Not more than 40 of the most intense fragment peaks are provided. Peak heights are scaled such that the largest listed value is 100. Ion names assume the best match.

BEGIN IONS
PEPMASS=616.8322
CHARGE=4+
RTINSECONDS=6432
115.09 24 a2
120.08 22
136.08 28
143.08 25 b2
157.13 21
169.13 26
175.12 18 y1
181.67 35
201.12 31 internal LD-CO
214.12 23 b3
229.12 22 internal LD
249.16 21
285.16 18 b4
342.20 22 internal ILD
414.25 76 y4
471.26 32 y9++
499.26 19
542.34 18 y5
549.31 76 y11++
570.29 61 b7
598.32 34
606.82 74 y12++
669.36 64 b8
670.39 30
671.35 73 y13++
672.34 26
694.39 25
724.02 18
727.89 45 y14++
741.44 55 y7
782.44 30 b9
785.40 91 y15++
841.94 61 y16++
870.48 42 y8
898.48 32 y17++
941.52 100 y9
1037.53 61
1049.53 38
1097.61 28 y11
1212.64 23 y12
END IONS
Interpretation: AAAAADVVILDLEDGVAEAQKPAAR 0.99
Formula: C106H178N30O37
Monoisotopic mass: 2463.2969 Da
Precursor mass error: +1.1 ppm
Matched intensity: 74%
Bonds covered: 17 of 24
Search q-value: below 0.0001
Protein's organism: Mycobacterium tuberculosis

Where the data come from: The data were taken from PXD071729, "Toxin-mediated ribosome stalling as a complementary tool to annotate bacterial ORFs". The specimen is from Mycobacterium tuberculosis H37Rv. The proteins underwent trypsin digestion. Measured on Orbitrap Eclipse.